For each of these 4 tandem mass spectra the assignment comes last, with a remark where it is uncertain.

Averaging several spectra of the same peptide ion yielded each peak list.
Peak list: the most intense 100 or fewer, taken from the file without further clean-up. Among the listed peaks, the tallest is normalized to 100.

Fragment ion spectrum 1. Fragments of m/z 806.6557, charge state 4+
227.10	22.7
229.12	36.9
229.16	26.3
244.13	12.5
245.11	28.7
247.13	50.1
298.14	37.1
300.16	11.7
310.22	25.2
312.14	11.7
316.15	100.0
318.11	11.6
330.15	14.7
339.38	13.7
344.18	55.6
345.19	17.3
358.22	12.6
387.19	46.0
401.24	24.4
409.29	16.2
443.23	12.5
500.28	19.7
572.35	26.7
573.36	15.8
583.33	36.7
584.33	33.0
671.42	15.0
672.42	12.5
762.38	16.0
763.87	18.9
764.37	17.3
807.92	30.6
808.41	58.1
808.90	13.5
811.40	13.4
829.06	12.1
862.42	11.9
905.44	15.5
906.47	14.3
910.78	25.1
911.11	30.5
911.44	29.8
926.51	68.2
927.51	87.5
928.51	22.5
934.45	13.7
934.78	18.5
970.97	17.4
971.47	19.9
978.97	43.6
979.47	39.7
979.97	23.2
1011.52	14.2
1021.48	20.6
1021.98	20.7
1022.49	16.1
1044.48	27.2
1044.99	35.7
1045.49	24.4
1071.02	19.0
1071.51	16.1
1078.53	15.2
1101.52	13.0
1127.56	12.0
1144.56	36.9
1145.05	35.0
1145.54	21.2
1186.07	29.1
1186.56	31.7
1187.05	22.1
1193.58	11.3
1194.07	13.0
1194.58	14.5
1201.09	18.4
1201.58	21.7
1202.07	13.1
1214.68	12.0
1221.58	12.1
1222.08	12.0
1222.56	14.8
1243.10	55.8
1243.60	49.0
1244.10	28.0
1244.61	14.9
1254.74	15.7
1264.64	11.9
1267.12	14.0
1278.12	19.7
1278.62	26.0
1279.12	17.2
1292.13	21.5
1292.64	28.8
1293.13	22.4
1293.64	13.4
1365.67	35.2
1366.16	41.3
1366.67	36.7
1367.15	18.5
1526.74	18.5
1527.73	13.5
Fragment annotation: 229.12 is y2-H2O+; 247.13 is y2+; 298.14 is b3-H2O+; 316.15 is b3+; 500.28 is b5+; 811.40 is b8-H2O+; 1011.52 is b10-H2O+
Proposed peptides:
1. LSDIAPTMLSLM(+15.99)GMEIPQEM(+15.99)TGKPLFIVE, 25%
2. LSDIAPTMLSLMGM(+15.99)EIPQEM(+15.99)TGKPLFIVE, 25%
3. LSDIAPTMLSLM(+15.99)GM(+15.99)EIPQEMTGKPLFIVE, 10%

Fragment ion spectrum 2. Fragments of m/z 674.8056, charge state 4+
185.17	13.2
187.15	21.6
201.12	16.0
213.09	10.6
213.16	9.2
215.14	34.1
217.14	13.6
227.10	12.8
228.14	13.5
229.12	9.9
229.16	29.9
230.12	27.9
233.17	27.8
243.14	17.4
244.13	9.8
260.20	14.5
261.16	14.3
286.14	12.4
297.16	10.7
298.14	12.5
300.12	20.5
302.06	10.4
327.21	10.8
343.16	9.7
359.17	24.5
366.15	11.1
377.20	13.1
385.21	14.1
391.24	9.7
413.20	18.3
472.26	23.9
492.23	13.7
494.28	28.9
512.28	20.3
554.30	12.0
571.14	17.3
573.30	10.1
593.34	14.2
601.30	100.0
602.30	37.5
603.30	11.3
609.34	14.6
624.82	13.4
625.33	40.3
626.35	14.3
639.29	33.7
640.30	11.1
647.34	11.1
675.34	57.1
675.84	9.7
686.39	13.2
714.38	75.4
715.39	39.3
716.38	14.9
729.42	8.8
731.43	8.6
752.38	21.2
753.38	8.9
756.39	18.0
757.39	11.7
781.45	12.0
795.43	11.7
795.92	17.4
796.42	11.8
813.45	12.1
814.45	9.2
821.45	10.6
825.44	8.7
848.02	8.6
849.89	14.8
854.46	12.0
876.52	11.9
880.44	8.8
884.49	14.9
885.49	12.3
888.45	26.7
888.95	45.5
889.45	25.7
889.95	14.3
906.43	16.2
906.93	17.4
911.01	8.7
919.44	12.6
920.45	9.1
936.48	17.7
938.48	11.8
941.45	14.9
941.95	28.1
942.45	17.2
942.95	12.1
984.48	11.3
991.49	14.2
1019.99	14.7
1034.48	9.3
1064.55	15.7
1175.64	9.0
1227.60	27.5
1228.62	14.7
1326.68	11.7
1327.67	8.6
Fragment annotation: 233.17 is a2+; 261.16 is b2+; 377.20 is y3+; 492.23 is y4+; 639.29 is y5+; 640.30 is y5+ isotope; 752.38 is y6+; 753.38 is y6+ isotope; 938.48 is y8+
Proposed peptides:
1. FIEAMNDDFNTPEAYSVLFDMAR, 90%
PTMs: none | Molecular formula: C120H174N28O39S2 | Backbone bonds with an ion: 6 of 22

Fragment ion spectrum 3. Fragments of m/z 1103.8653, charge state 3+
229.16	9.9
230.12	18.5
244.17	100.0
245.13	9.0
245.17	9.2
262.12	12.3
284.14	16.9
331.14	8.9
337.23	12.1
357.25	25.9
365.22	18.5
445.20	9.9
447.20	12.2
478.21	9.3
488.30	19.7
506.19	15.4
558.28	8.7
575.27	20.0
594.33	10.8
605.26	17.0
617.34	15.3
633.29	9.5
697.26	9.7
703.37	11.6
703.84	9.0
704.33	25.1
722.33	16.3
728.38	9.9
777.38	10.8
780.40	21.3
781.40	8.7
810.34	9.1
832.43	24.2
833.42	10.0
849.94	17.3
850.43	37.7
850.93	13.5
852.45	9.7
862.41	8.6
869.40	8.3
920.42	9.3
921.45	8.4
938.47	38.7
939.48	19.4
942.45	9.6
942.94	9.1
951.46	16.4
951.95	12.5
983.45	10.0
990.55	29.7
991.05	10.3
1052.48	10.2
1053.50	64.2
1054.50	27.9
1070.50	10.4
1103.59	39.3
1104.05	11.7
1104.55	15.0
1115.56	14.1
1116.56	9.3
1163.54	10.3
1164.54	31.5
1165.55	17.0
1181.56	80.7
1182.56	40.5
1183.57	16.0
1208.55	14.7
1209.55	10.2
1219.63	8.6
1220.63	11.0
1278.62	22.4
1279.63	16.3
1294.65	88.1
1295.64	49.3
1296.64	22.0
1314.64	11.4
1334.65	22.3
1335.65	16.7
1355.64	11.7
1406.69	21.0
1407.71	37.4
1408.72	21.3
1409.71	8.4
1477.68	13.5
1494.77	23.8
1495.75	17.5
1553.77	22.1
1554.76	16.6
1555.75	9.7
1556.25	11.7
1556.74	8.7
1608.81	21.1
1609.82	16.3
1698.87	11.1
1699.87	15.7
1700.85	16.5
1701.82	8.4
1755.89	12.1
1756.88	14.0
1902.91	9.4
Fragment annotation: 244.17 is y2+; 245.13 is int. ML; 245.17 is y2+ isotope; 284.14 is int. PW; 357.25 is y3+; 447.20 is int. PWY; 478.21 is int. WYQ; 488.30 is y4+; 558.28 is b10++; 575.27 is int. PWYQ; 617.34 is y5+; 633.29 is b6+; 703.84 is b12++; 704.33 is b7+; 722.33 is int. PWYQF; 777.38 is b13++; 780.40 is y6+; 781.40 is y6+ isotope; 832.43 is b8+; 833.42 is b8+ isotope; 869.40 is int. PWYQFF; 921.45 is y8-NH3+; 938.47 is y8+; 939.48 is y8+ isotope; 1053.50 is y9+; 1054.50 is y9+ isotope; 1115.56 is b10+; 1116.56 is b10+ isotope; 1163.54 is y10-H2O+; 1164.54 is y10-NH3+; 1165.55 is y10-NH3+ isotope; 1181.56 is y10+; 1182.56 is y10+ isotope; 1183.57 is y10+ 2nd isotope; 1278.62 is b11+; 1279.63 is b11+ isotope; 1294.65 is y11+; 1295.64 is y11+ isotope; 1296.64 is y11+ 2nd isotope; 1406.69 is b12+; 1407.71 is y12+; 1408.72 is y12+ isotope; 1409.71 is y12+ 2nd isotope; 1494.77 is y13+; 1495.75 is y13+ isotope; 1553.77 is b13+; 1554.76 is b13+ isotope; 1555.75 is b13+ 2nd isotope; 1556.74 is b13+ 3rd isotope; 1700.85 is b14+; 1701.82 is b14+ isotope; 1902.91 is b16+
Proposed peptides:
1. VVGDDFAKPWYQFFN(+0.98)SLLQDSAYEMLPK, 90%
2. VVGDDFAKPWYQ(+0.98)FFNSLLQDSAYEMLPK, 5%
PTMs: deamidation on N15 | Molecular formula: C156H221N33O45S | Backbone bonds with an ion: 19 of 27

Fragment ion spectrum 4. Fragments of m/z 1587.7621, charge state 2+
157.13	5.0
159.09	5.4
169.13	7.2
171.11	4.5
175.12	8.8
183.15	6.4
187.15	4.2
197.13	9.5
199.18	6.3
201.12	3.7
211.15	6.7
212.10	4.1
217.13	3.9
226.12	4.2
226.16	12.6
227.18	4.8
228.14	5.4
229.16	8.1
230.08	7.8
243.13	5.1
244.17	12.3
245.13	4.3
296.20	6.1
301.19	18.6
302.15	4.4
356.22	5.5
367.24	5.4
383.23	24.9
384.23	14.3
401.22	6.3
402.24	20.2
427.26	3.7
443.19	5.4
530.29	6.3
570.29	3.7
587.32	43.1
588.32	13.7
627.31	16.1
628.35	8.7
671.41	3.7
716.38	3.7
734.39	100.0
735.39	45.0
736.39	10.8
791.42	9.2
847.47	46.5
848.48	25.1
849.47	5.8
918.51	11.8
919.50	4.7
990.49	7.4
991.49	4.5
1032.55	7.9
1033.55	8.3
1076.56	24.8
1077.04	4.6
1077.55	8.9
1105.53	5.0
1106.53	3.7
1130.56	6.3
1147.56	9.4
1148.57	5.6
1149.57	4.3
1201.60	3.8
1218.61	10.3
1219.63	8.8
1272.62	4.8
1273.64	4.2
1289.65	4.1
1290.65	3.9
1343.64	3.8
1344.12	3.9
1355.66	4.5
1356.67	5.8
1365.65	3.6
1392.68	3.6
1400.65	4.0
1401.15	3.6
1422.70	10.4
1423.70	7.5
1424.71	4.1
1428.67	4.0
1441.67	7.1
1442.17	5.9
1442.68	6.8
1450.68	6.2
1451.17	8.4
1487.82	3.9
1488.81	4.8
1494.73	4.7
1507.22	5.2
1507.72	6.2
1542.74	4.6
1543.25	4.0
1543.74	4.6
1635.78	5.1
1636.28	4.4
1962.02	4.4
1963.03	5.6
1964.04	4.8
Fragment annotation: 171.11 is int. IG; 201.12 is int. SI; 226.16 is y2-H2O+; 228.14 is int. IGG; 230.08 is int. DN; 244.17 is y2+; 301.19 is y3+; 402.24 is y4+; 530.29 is y5+; 570.29 is y6-NH3+; 587.32 is y6+; 588.32 is y6+ isotope; 716.38 is y7-H2O+; 734.39 is y7+; 735.39 is y7+ isotope; 736.39 is y7+ 2nd isotope; 847.47 is y8+; 848.48 is y8+ isotope; 849.47 is y8+ 2nd isotope; 918.51 is y9+; 919.50 is y9+ isotope; 1032.55 is y10+; 1033.55 is y10+ isotope; 1130.56 is y11-NH3+; 1147.56 is y11+; 1148.57 is y11+ isotope; 1149.57 is y11+ 2nd isotope; 1201.60 is y12-NH3+; 1218.61 is y12+; 1219.63 is y12+ isotope; 1272.62 is y13-NH3+; 1273.64 is y13-NH3+ isotope; 1289.65 is y13+; 1290.65 is y13+ isotope; 1428.67 is b27-H2O++
Proposed peptides:
1. YSIGGGHVLHMMC(+57.02)DLTIAADNAIFGQTGPK, 90%
PTMs: carbamidomethylation on C13 | Molecular formula: C138H216N38O42S3 | Backbone bonds with an ion: 12 of 29

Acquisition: The origin of the sample is Escherichia coli. The fragmentation method was HCD.